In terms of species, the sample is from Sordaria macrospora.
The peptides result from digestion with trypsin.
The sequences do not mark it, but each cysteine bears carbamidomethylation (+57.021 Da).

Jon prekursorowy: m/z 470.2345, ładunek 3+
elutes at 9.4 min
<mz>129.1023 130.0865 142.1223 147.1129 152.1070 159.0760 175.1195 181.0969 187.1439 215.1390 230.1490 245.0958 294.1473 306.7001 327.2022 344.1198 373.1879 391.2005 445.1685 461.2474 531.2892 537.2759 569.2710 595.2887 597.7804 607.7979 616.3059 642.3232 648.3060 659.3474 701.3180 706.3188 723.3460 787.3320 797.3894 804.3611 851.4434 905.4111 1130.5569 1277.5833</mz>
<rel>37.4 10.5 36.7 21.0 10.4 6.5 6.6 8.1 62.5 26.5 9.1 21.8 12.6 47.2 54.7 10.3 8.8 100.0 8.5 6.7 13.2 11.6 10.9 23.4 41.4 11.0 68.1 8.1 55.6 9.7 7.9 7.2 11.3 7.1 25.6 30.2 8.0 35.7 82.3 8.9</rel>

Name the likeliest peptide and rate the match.
ITGGNDKQGFPM[Oxidation]K, firm

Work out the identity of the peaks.
y1 (147.11), y2 (294.15), y3 (391.20), y5 (595.29), y6 (723.35), y7 (851.44), y10(2+) (569.27), y11(2+) (597.78), y12(2+) (648.31), b2 (215.14), y1-18 (129.10), y1-17 (130.09), y2-64 (230.15), y3-64 (327.20), y3-18 (373.19), y5-64 (531.29), y6-64 (659.35), y6-17 (706.32), y10-64(2+) (537.28), y11-64 (1130.56), y12-18 (1277.58), y12-64(2+) (616.31), a2 (187.14), internal TG (159.08), internal PM[Oxidation] (245.10), internal GGND (344.12), internal KQGF (461.25)

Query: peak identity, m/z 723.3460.
m/z 723.3460 represents y6, namely the last 6 residues (QGFPMK), charge 1+.

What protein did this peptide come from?
40S ribosomal protein S6 (SMACR_06262, A0A8S8ZJN1), residues 33 to 45.